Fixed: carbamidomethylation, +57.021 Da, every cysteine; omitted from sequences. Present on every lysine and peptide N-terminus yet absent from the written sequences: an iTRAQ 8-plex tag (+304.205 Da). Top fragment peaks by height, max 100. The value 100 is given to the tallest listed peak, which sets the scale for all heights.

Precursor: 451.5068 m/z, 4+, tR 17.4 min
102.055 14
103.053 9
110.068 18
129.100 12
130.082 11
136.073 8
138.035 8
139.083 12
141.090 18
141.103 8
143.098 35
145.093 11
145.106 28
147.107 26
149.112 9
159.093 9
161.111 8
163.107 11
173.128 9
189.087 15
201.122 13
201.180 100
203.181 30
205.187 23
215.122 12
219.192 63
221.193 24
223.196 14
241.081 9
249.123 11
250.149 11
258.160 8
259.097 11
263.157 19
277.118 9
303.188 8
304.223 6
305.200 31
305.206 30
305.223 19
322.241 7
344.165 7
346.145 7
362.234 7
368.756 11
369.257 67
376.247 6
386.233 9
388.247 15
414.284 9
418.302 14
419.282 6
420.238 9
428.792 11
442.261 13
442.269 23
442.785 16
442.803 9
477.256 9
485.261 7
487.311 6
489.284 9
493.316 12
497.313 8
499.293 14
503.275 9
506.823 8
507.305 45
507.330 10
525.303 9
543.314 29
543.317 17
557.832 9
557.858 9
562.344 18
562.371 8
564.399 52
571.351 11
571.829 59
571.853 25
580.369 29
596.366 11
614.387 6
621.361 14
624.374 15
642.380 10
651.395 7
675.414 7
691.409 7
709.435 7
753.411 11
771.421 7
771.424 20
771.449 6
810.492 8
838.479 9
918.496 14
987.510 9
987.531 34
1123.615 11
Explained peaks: immonium E (102.055), immonium H (110.068), b2-H2O²⁺ (263.157), b1 (442.269), b6²⁺ (503.275), b2-H2O (525.303), b2 (543.317), y2-H2O (562.344), y2 (580.369), a3 (614.387), b3-H2O (624.374), b3 (642.380), y3 (651.395), b4-H2O (753.411), b4 (771.424), b5 (918.496), b6-H2O (987.510)
Best match: HTVEFSFAEK
Estimated confidence: 99%
Next best: none found
Calculated monoisotopic mass: 1801.9824 Da; Cleavages seen: 8 of 9

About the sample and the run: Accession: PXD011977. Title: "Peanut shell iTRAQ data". The sample originates from Arachis hypogaea. Sample conditions: run type: fraction series; material: shell; extract: high-pH reversed-phase peptide fraction; itraq channels: mixed treatment conditions. Proteolytic enzyme: trypsin. Measured on TripleTOF 5600.